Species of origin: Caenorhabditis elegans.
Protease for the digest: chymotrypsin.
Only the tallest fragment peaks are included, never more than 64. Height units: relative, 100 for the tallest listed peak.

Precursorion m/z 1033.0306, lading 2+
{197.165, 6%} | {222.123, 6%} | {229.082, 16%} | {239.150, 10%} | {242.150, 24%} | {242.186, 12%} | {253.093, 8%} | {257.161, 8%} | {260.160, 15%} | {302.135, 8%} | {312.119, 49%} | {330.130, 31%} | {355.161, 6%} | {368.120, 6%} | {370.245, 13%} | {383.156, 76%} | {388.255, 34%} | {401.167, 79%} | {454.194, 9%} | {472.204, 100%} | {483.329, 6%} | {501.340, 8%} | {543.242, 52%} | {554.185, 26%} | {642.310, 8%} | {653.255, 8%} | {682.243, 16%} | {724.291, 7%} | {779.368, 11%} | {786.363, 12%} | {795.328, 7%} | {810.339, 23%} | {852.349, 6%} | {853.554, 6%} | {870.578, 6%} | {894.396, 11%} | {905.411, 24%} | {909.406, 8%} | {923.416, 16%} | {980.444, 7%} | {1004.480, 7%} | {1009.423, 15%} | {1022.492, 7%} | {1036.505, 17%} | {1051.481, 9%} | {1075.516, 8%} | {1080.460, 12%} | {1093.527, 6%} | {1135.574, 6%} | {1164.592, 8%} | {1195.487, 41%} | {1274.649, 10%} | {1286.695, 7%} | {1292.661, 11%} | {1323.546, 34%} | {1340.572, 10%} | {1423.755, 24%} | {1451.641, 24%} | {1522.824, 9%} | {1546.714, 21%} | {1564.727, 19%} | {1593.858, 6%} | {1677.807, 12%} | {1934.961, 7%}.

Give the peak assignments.
y2 +QL 260.160
y3 +K 388.255
y4 +I 501.340
y7 +QKI 870.578
y11 1286.695
y12 +H 1423.755
y13 +V 1522.824
y14 +A 1593.858
b2 +[Acetyl]-GE 229.082
b3 +T 330.130
b4 +A 401.167
b5 +A 472.204
b6 +A 543.242
b7 +V 642.310
b8 +H 779.368
b9 +D 894.396
b10 +D 1009.423
b11 +A 1080.460
b12 +D 1195.487
b13 +Q 1323.546
b14 +K 1451.641
b15 +I 1564.727
b16 +I 1677.807
y2-H2O 242.150
y3-H2O 370.245
y4-H2O 483.329
y7-NH3 853.554
b3-H2O 312.119
b4-H2O 383.156
b5-H2O 454.194
b15-H2O 1546.714
a3 302.135
internal KI 242.186
internal HD 253.093
internal QK 257.161
internal HDD 368.120

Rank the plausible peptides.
{"[Acetyl]-GETAAAVHDDADQKIIKQL": "very high, 99%"}

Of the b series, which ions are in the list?
b2, b3, b4, b5, b6, b7, b8, b9, b10, b11, b12, b13, b14, b15 and b16.

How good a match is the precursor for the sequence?
The expected m/z is 1033.0317, making the error -1.0 ppm.